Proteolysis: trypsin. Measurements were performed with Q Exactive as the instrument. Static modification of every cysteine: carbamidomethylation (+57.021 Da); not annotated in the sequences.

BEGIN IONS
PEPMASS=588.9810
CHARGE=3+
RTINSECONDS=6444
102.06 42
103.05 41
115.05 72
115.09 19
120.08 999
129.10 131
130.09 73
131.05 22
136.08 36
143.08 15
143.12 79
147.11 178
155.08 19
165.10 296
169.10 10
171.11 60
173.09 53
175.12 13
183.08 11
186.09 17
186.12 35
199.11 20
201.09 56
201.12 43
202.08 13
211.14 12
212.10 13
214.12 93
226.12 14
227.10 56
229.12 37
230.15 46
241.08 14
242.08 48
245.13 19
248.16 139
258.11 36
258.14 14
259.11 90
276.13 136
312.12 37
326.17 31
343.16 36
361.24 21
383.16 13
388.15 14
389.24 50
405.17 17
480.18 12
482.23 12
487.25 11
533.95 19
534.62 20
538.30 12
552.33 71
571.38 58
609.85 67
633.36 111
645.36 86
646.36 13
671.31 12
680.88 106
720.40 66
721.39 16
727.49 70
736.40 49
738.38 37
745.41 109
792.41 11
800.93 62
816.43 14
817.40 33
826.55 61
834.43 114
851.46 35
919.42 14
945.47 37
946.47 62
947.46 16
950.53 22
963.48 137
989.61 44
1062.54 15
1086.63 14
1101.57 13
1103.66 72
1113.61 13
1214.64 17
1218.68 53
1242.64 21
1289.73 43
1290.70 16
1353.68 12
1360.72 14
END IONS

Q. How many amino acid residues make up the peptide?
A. Residues: 15.

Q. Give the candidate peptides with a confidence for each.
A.
- FQEAADNYVRPLLTK | almost certain

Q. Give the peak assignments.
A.
- 147.11: y1
- 248.16: y2
- 361.24: y3
- 571.38: y5
- 727.49: y6
- 826.55: y7
- 989.61: y8
- 1103.66: y9
- 552.33: y9(2+)
- 1218.68: y10
- 609.85: y10(2+)
- 1289.73: y11
- 645.36: y11(2+)
- 680.88: y12(2+)
- 745.41: y13(2+)
- 276.13: b2
- 405.17: b3
- 129.10: y1-18
- 130.09: y1-17
- 230.15: y2-18
- 1086.63: y9-17
- 736.40: y13-18(2+)
- 800.93: y14-17(2+)
- 259.11: b2-17
- 388.15: b3-17
- 115.09: internal AA-28
- 143.08: internal AA
- 173.09: internal EA-28
- 183.08: internal EA-18
- 201.09: internal EA
- 211.14: internal PL
- 258.11: internal QE
- 102.06: immonium E
- 120.08: immonium F
- 136.08: immonium Y

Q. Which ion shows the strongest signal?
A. Peak m/z 120.08 -> immonium F: the immonium ion of phenylalanine.

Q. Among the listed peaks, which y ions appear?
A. y1, y2, y3, y5, y6, y7, y8, y9, y10, y11, y12 and y13.

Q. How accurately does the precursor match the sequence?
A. The calculated m/z equals 588.9808; accordingly, the error equals +0.3 ppm.

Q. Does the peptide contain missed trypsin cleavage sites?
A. Zero missed sites.